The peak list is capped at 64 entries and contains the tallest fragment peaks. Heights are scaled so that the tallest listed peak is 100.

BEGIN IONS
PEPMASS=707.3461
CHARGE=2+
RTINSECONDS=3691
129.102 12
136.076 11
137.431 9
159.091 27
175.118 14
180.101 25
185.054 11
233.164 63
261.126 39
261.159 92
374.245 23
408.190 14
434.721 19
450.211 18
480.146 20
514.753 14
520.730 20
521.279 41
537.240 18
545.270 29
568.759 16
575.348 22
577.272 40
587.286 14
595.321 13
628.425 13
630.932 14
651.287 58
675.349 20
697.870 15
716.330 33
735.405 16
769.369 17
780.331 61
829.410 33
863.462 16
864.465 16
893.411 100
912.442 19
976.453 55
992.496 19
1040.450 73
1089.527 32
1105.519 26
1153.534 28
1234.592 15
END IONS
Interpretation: LFIM[Oxidation]LENSQM[Oxidation]R
Reliability: 0.99
PTMs: oxidation on M4 and oxidation on M10
Intensity explained: 66%
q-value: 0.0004
From protein: Pentraxin-related protein PTX3 (PTX3, P26022)
Organism: Homo sapiens
Precursor neutral mass: 1412.678 Da
Peaks accounted for: y1 (175.12), y3 (450.21), y4 (537.24), y5 (651.29), y6 (780.33), y7 (893.41), y8 (1040.45), y8^2 (520.73), y9 (1153.53), y9^2 (577.27), b2 (261.16), b3 (374.25), b4 (521.28), y5-CH4SO (587.29), y6-CH4SO (716.33), y8-CH4SO (976.45), y9-CH4SO^2 (545.27), y9-NH3^2 (568.76), a2 (233.16), parent-CH4SO^2 (675.35), int(IM[Oxidation]) (261.13)

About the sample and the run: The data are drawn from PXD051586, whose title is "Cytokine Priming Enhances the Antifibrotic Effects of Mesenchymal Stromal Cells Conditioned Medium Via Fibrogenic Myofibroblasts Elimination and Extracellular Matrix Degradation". Organism: Homo sapiens. Experimental condition: strain: adipose-derived mesenchymal stromal cells; material: conditioned medium; treatment: none (resting); extract: proteins retained on 3 kDa filter. The sample was digested using trypsin. What were the spectra measured on? Orbitrap Fusion.